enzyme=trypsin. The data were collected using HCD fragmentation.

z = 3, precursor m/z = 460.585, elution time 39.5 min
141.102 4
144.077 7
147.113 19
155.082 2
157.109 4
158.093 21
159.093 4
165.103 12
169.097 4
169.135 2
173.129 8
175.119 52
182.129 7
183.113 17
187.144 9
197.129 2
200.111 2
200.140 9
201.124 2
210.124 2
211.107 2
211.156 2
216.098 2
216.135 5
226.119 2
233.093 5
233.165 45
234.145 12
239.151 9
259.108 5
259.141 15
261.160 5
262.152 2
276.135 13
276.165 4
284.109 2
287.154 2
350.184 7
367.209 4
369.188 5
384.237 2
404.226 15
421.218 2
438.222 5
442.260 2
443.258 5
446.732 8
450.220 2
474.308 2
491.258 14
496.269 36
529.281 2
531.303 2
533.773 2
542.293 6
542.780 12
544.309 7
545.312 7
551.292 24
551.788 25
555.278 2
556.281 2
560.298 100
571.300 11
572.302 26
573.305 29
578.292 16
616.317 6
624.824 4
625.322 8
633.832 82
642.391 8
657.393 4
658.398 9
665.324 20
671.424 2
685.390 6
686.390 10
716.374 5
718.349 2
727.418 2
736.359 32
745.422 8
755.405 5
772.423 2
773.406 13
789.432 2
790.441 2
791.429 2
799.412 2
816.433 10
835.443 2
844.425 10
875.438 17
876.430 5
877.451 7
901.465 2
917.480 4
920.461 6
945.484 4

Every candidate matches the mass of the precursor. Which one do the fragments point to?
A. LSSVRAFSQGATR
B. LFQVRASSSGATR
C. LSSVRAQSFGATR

Choice B (LFQVRASSSGATR).

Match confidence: 99%
Fragment matches:
560.298: y11++
633.832: y12++
175.119: y1
233.165: a2
496.269: y10++
736.359: y8
551.788: y11-NH3++
551.292: y11-H2O++
158.093: y1-NH3
665.324: y7
875.438: y9-NH3
578.292: y6
259.141: y2-NH3
404.226: y4
491.258: y5
276.135: internal FQ
165.103: y3-H2O++
446.732: y9++
625.322: y12-NH3++
438.222: y9-NH3++
261.160: b2
624.824: y12-H2O++
157.109: y1-H2O
276.165: y2
384.237: internal QVR
718.349: y8-H2O
531.303: internal FQVR
216.098: internal SGA